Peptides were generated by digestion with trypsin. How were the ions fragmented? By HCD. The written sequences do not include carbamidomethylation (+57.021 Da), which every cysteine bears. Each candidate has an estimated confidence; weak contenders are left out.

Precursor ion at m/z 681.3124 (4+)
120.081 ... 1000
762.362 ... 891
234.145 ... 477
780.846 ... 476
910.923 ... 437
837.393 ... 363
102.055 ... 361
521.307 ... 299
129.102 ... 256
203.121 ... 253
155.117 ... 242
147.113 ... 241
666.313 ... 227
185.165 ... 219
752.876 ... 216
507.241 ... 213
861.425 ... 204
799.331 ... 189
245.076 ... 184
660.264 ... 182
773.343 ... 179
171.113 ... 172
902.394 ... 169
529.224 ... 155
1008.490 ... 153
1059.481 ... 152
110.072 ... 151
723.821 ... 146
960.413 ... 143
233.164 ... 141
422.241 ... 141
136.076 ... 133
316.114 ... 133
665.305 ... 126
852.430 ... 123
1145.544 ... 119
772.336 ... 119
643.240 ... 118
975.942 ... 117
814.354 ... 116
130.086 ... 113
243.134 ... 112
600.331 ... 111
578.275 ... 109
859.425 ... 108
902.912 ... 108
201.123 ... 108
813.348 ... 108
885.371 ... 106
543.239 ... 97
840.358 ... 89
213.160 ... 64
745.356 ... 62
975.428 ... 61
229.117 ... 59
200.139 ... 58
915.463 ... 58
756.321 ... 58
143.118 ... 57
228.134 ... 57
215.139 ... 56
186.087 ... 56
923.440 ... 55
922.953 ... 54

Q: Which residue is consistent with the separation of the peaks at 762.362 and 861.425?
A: The distance between the peaks is 99.063, which fits the residue mass of valine (V), 99.068.

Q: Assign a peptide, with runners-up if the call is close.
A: VMDEANLEFLNN(+0.98)GEHFVPSAGTDSK
Confidence: probable, 95%

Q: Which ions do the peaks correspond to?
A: {"120.081": "imm. F", "762.362": "y8", "234.145": "y2", "780.846": "y15++", "910.923": "y17++", "837.393": "y16++", "102.055": "imm. E", "129.102": "y1-H2O", "203.121": "a2", "147.113": "y1", "666.313": "y13++", "507.241": "y5", "861.425": "y9", "245.076": "internal-DE", "660.264": "b6", "773.343": "b7", "902.394": "b8", "529.224": "internal-PSAGTD", "1008.490": "y10", "110.072": "imm. H", "723.821": "y14++", "316.114": "internal-DEA", "665.305": "y7", "1145.544": "y11", "772.336": "y15-NH3++", "643.240": "b6-NH3", "130.086": "y1-NH3", "243.134": "internal-LE", "578.275": "y6", "885.371": "b8-NH3", "745.356": "a7", "975.428": "y18++", "200.139": "internal-NL-CO", "756.321": "b7-NH3", "228.134": "internal-NL", "215.139": "internal-LE-CO", "186.087": "internal-AN"}

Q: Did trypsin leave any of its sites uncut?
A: Zero missed sites.

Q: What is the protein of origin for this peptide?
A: Solute carrier organic anion transporter family member 1B3 (SLCO1B3, Q9NPD5), residues 665 to 689.

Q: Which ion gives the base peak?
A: That peak, m/z 120.081, is imm. F: the immonium ion of phenylalanine.

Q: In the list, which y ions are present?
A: y1, y2, y5, y6, y7, y8, y9, y10, y11, y13, y14, y15, y16, y17 and y18.